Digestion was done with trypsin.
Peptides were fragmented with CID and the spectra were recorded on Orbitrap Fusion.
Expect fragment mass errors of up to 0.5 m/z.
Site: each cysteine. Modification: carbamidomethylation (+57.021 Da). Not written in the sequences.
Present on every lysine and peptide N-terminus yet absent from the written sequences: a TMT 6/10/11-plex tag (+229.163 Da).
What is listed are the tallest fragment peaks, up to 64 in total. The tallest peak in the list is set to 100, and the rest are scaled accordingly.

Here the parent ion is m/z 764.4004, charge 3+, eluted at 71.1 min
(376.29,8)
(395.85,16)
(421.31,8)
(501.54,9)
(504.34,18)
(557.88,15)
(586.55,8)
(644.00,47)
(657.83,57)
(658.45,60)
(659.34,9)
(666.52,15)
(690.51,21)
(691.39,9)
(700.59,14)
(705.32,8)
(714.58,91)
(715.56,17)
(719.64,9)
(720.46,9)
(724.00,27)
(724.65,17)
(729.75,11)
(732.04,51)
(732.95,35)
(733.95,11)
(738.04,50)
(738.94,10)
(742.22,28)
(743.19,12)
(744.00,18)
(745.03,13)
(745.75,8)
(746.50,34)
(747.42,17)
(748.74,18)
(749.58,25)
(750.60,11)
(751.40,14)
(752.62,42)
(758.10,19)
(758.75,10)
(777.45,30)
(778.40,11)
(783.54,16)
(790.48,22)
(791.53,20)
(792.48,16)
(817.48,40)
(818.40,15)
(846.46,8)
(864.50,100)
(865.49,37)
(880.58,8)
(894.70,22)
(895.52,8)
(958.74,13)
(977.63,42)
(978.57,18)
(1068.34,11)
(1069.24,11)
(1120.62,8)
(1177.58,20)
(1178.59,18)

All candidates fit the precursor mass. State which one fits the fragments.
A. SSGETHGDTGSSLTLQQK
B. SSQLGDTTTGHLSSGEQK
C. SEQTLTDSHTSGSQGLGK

B (SSQLGDTTTGHLSSGEQK). Series b and y, matched ions: 9 for A, 18 for B and 5 for C.

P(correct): 99%
Ions assigned: 376.29 is y1, 504.34 is y2, 690.51 is y4, 777.45 is y5, 864.50 is y6, 977.63 is y7, 557.88 is y8^2, 586.55 is y9^2, 738.04 is y12^2, 880.58 is y15^2, 817.48 is b6, 1120.62 is b9, 1177.58 is b10, 657.83 is b11^2, 714.58 is b12^2, 758.10 is b13^2, 894.70 is b16^2, 958.74 is b17^2, 846.46 is y6-18, 758.75 is parent-18^3, 691.39 is y4+i, 778.40 is y5+i, 818.40 is b6+i, 865.49 is y6+i, 978.57 is y7+i, 1178.59 is b10+i